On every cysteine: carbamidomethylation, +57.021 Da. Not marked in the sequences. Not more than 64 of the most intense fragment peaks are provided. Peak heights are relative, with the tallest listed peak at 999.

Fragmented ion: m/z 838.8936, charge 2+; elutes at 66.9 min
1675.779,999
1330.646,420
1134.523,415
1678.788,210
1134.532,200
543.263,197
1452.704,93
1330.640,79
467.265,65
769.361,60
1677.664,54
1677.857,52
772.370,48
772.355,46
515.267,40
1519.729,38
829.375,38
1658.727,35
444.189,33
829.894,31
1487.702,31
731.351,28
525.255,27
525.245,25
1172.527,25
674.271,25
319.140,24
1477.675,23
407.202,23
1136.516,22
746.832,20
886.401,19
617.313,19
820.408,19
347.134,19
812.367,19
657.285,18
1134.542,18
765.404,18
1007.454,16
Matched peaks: 407.202 (y3), 1134.523 (y10), 1330.646 (y12), 731.351 (y13(2+)), 347.134 (b4), 444.189 (b5), 543.263 (b6), 769.361 (b8), 525.245 (b6-H2O), 515.267 (a6), 829.894 (prec-H2O(2+))
Candidate: SAGMPVPEAGPEFMTR
Confidence in the match: 0.90
Modifications: none
Mass error: +1.7 ppm
Explained intensity: 36%
Cleavages seen: 6 of 15
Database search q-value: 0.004
Observed mass: 1675.773 Da
Order not fixed by the main ion series: S1-G3, P7-E8, A9-F13, M14-R16

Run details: The proteins were cleaved with trypsin. Data acquired on timsTOF HT.